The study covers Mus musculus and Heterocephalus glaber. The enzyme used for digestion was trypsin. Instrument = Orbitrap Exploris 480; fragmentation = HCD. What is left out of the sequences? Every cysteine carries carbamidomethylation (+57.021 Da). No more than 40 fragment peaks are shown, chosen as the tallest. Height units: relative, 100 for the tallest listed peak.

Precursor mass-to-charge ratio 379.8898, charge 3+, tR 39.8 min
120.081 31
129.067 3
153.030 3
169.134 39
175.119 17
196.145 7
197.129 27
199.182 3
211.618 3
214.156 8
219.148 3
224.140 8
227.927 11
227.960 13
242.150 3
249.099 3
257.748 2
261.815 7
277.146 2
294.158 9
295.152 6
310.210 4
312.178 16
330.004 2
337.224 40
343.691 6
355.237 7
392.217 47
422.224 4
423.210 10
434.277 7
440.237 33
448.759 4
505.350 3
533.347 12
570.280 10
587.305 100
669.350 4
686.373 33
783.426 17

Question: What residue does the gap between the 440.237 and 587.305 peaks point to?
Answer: The residue mass of phenylalanine (F) is 147.068, which matches the gap of 147.068.

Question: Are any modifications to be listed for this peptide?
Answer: None.

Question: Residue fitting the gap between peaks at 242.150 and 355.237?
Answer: Taking the difference yields 113.087, in agreement with leucine or isoleucine (L/I), residue mass 113.084.

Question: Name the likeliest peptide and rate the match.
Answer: QLLPVFQHR (0.99)

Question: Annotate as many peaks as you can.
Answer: immonium F at 120.081, int PV-CO at 169.134, y1 at 175.119, int PV at 197.129, a2 at 214.156, b2-H2O at 224.140, b2 at 242.150, y6+++ at 261.815, y4++ at 294.158, y2-NH3 at 295.152, int LPV at 310.210, y2 at 312.178, b3-H2O at 337.224, y5++ at 343.691, b3 at 355.237, y6++ at 392.217, y3-H2O at 422.224, y3-NH3 at 423.210, b4-H2O at 434.277, y3 at 440.237, y7++ at 448.759, b5-H2O at 533.347, y4-NH3 at 570.280, y4 at 587.305, y5-NH3 at 669.350, y5 at 686.373, y6 at 783.426